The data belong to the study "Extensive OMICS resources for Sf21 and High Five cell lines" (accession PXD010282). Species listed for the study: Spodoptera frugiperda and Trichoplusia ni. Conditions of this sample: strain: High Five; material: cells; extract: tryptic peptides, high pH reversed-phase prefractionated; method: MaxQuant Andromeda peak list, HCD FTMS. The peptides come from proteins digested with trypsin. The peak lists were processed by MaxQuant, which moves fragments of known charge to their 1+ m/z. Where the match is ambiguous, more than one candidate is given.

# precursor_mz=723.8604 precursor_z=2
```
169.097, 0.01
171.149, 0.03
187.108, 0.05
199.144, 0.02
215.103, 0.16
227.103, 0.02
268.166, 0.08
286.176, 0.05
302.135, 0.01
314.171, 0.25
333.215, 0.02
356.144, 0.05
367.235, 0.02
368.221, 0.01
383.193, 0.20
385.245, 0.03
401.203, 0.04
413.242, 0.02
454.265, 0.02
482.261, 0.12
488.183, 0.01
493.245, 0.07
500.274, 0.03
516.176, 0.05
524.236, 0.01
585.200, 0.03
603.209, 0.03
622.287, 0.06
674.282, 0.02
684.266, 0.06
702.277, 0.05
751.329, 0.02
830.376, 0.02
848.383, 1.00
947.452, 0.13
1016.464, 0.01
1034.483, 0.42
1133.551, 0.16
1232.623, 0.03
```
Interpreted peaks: none made
Rank 1: unknown
Precursor neutral mass: 1445.706 Da